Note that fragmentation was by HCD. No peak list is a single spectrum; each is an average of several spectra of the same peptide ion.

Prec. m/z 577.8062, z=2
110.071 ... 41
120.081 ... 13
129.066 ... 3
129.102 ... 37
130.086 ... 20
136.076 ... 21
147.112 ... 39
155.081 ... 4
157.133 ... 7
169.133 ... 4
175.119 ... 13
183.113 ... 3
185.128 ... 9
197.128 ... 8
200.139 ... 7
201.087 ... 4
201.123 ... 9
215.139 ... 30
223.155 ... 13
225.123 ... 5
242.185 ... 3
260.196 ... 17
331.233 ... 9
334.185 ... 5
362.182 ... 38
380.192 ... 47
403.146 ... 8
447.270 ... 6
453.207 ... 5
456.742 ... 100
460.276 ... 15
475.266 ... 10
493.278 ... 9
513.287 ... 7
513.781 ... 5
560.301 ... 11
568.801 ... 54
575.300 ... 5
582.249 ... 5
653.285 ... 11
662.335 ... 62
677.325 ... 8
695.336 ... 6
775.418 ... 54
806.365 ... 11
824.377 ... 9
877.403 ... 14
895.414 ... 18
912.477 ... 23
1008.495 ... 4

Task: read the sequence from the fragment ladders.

Charge 2+ and m/z 577.8062 put the neutral mass of the precursor at 1153.598 Da.

Beginning at water plus a proton (19.018), read the y ions from the C-terminus:
y1 147.112: +128.094 = K
y2 260.196: +113.084 = L/I
y3 331.233: +71.037 = A
y4 460.276: +129.043 = E
y5 575.300: +115.024 = D
y6 662.335: +87.035 = S
y7 775.418: +113.083 = L/I
y8 912.477: +137.059 = H
End of the y ladder to MH+: 242.13 = a gap that fits E + L/I, or K + N (order open)

In the b series, reading runs from the N-terminus and begins at a proton (1.007):
b 380.192: +379.185 = residues not identified by this step
b 493.278: +113.086 = L/I
b 695.336: +202.058 = a gap that fits A + M, or C + V, or D + S (order open)
b 824.377: +129.041 = E
b 895.414: +71.037 = A
b 1008.495: +113.081 = L/I
The gap from the last b ion to the whole peptide (MH+, less water) is 128.10, which corresponds to K

Putting the steps together: [gap 242.13]HLSDEALK. This is not a full sequence. Read L as L or I.

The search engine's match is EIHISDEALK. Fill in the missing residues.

242.13: EI, 242.127 by calculation
The peptide's calculated mass is 1153.598 Da.

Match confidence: 99%
Ions assigned:
y1 +K	147.112
y2 +L	260.196
y3 +A	331.233
y4 +E	460.276
y5 +D	575.300
y6 +S	662.335
y7 +I	775.418
y8 +H	912.477
y8(2+)	456.742
y9(2+) +I	513.287
b3 +EIH	380.192
b4 +I	493.278
b6 +SD	695.336
b7 +E	824.377
b8 +A	895.414
b9 +L	1008.495
y1-H2O	129.102
y1-NH3	130.086
y2-H2O	242.185
b2-H2O	225.123
b3-H2O	362.182
b4-H2O	475.266
b6-H2O	677.325
b7-H2O	806.365
b8-H2O	877.403
a2	215.139
prec-H2O(2+)	568.801
int(AL-CO)	157.133
int(IS-H2O)	183.113
int(AL)	185.128
int(EA)	201.087
int(IS)	201.123
int(SDEA)	403.146
int(HISD)	453.207
immonium H	110.071
y9(2+) M+1	513.781